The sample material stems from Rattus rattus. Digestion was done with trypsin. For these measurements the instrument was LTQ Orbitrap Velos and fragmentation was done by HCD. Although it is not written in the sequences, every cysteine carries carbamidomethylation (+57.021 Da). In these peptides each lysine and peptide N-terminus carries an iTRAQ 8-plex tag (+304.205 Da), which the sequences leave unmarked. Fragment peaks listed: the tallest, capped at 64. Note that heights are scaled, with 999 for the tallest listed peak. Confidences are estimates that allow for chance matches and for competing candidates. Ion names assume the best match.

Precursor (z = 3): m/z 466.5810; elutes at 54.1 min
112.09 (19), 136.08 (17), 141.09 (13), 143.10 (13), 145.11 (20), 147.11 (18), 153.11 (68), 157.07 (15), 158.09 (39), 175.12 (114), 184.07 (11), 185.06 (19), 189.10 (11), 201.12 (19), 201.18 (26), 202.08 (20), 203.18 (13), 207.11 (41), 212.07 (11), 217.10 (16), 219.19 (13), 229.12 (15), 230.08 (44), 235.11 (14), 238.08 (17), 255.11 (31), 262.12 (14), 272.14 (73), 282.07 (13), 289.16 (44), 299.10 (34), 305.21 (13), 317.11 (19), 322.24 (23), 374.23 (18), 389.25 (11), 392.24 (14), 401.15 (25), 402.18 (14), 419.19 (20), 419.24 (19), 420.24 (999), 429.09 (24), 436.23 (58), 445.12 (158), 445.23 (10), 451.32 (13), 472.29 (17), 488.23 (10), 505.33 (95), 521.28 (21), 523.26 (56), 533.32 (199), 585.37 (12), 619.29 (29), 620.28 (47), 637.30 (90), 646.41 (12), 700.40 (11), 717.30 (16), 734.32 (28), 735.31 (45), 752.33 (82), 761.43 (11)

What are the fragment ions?
112.09 immonium R-NH3, 158.09 y1-NH3, 175.12 y1, 184.07 int. NS-H2O, 201.12 int. ID-CO, 202.08 int. NS, 207.11 int. SF-CO, 217.10 int. SF-H2O, 229.12 int. ID, 230.08 int. DN, 235.11 int. SF, 262.12 int. FN, 272.14 y2-NH3, 289.16 y2, 299.10 int. DNS-H2O, 305.21 tag ion, 317.11 int. DNS, 392.24 a1, 420.24 b1, 436.23 y3, 505.33 a2, 523.26 y4, 533.32 b2, 619.29 y5-H2O, 620.28 y5-NH3, 637.30 y5, 646.41 b3, 734.32 y6-H2O, 735.31 y6-NH3, 752.33 y6, 761.43 b4

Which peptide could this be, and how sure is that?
{"DLIDNSFNR": "very strong, 99%"}

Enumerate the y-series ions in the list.
y1, y2, y3, y4, y5 and y6.

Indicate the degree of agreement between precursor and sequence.
Theory gives m/z 466.5824; the error is then -3.0 ppm.